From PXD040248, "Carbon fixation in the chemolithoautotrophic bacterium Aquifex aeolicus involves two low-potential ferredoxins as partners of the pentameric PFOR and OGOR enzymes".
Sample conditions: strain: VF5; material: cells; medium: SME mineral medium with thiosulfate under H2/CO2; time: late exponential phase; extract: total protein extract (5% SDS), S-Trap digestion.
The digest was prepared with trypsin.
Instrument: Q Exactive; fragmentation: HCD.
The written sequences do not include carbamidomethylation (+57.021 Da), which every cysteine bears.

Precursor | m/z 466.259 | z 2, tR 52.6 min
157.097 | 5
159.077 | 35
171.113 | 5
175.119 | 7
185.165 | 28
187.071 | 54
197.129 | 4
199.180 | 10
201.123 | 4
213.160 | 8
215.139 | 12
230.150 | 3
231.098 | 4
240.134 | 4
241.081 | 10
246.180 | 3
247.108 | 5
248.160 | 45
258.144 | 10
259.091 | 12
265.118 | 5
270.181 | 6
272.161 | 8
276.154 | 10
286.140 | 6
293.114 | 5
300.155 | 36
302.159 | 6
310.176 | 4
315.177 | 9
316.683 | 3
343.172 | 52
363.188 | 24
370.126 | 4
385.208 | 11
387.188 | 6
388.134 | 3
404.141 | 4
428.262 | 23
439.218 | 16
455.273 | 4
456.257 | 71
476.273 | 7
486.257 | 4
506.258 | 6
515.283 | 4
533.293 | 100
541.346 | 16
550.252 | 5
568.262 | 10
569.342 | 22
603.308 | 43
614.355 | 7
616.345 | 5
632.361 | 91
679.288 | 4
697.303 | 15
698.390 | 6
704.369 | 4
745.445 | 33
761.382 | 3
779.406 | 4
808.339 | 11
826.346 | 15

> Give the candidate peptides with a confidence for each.
GEIVGIDTK
Estimated probability: 0.99

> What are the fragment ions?
157.097 -> VG internal, 159.077 -> a2, 171.113 -> GI internal, 185.165 -> IV-28 internal, 187.071 -> b2, 213.160 -> IV internal, 230.150 -> y2-18, 248.160 -> y2, 258.144 -> y5-18^2, 270.181 -> IVG internal, 272.161 -> a3, 286.140 -> GID internal, 300.155 -> b3, 316.683 -> y6^2, 363.188 -> y3, 385.208 -> VGID internal, 387.188 -> GIDT internal, 476.273 -> y4, 515.283 -> y5-18, 533.293 -> y5, 614.355 -> y6-18, 632.361 -> y6, 745.445 -> y7
Looks chimeric with: RGEILEEEYEK [z=3] - 276.154 -> y2, 343.172 -> b3, 439.218 -> y3, 456.257 -> b4, 568.262 -> y4, 569.342 -> b5, 697.303 -> y5, 826.346 -> y6